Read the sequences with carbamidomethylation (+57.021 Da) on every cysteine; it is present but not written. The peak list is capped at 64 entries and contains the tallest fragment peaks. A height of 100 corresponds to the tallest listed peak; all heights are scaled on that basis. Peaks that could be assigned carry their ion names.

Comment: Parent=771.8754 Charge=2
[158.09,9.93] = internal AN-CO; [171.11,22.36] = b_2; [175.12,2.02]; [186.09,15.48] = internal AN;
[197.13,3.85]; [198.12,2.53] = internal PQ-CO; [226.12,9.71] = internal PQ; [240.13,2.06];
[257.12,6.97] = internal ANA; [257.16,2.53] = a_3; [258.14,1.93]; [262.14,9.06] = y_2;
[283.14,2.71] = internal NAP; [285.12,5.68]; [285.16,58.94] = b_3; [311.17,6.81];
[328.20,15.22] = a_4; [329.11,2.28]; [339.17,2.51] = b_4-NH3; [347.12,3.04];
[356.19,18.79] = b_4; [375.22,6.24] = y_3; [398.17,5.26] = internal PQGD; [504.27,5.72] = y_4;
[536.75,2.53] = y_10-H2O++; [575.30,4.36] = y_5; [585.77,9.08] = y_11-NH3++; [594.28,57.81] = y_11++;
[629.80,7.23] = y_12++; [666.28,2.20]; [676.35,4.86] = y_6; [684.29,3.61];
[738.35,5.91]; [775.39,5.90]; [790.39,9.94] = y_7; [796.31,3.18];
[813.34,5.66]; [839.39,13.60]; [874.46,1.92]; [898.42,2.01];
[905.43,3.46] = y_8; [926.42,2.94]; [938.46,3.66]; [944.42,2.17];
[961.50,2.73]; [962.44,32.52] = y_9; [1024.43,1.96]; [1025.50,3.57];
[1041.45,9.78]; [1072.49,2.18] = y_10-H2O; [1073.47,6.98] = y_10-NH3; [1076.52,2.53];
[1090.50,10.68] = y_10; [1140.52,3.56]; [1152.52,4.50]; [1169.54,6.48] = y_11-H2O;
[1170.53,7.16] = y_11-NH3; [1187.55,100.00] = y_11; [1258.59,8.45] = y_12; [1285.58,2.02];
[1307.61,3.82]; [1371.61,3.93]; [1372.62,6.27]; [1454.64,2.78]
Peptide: VANAPQGDNTAELDK, 0.99
Molecular formula: C63H103N19O26
Backbone bonds with an ion: 12 of 14
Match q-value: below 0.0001
Protein match: TolA-like protein, putative (EHI_052780, C4M3R7)
Observed mass: 1541.736 Da
Order not shown by the fragments: V1-A2, D14-K15

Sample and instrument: The sample derives from Entamoeba histolytica HM-1:IMSS. Recorded for this sample: strain: HM-1:IMSS; material: trophozoites; genotype: HA-EhRacM overexpression; treatment: DSP crosslinking; medium: BIS medium; extract: anti-HA co-immunoprecipitation eluate. The proteins were cleaved with trypsin. Spectrometer: Orbitrap Fusion Lumos.